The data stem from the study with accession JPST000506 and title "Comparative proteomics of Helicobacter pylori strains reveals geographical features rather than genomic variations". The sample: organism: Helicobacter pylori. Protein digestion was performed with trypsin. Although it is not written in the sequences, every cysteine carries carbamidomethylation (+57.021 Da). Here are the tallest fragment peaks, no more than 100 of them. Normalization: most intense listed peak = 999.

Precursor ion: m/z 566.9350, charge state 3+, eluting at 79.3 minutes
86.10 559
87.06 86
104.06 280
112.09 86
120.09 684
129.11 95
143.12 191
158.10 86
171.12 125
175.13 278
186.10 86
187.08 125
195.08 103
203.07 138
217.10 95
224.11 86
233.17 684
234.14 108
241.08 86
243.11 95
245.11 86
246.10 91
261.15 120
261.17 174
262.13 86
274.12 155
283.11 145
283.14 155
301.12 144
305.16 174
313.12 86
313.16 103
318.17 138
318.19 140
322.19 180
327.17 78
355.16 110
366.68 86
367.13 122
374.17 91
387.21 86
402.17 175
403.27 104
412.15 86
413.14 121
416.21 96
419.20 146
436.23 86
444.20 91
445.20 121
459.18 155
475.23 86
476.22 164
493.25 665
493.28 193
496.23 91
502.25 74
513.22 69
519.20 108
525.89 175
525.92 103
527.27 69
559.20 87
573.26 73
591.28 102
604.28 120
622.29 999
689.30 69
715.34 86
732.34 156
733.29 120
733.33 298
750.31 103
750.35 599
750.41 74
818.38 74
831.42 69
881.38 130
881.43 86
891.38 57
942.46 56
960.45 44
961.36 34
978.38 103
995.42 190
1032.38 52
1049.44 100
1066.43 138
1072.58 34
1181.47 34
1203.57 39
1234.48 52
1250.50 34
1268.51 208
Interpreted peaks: 175.13 y1; 322.19 y2; 436.23 y3; 493.25 y4; 622.29 y5; 750.35 y6; 881.38 y7; 995.42 y8; 1066.43 y9; 1181.47 y10; 1268.51 y11; 261.15 b2; 318.17 b3; 818.38 b8; 158.10 y1-17; 305.16 y2-17; 419.20 y3-17; 476.22 y4-17; 604.28 y5-18; 732.34 y6-18; 733.33 y6-17; 366.68 y6-18^2; 978.38 y8-17; 1049.44 y9-17; 1250.50 y11-18; 233.17 a2; 129.11 R immonium
Best candidate: FIGISDANMQEGNFR
Estimated confidence: 0.99
Molecular formula: C73H111N21O24S
Precursor error: +0.0 ppm
Share of listed intensity explained: 43%
Bond coverage: 13 of 14
Protein: Aspartyl/glutamyl-tRNA(Asn/Gln) amidotransferase subunit B (gatB, O25372)
Position in protein: 176-190